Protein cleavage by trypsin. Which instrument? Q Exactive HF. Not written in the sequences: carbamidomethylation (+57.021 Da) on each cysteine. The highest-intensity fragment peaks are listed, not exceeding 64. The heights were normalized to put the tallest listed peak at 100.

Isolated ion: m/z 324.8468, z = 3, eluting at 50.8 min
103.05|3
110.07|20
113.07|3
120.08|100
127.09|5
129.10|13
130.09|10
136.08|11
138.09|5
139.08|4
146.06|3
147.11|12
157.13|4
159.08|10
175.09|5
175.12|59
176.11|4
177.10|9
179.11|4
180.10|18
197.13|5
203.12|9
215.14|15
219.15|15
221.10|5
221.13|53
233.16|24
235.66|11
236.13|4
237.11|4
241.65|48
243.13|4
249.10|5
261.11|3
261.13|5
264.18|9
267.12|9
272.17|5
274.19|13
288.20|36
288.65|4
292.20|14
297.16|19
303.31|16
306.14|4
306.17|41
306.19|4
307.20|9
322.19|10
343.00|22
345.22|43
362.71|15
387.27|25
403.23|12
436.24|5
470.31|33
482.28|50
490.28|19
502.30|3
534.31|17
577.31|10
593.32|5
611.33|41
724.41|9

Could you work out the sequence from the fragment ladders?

The 3+ precursor ion, m/z 324.8468, has neutral mass 971.519 Da.

Take water plus a proton (19.018) as the start and read the y series from the C-terminus:
y1 175.12: +156.10 = R
y2 288.20: +113.08 = L/I
y3 345.22: +57.02 = G
y4 482.28: +137.06 = H
y5 611.33: +129.05 = E
y6 724.41: +113.08 = L/I
Gap between the last y ion and the whole peptide (MH+): 248.12 = a mass that would fit F + T

Partial sequence: [248.12]LEHGLR. Any L could be I.

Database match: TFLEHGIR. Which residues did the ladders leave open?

- TF: calculated 248.116, observed 248.12
Total: 971.519 Da calculated, 971.519 Da from the precursor.

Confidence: confident
Annotated peaks: 175.12: y1 | 288.20: y2 | 345.22: y3 | 482.28: y4 | 241.65: y4++ | 611.33: y5 | 306.17: y5++ | 724.41: y6 | 362.71: y6++ | 436.24: y7++ | 593.32: y5-H2O | 297.16: y5-H2O++ | 221.13: a2 | 215.14: internal LE-CO | 243.13: internal LE | 110.07: imm(H) | 120.08: imm(F)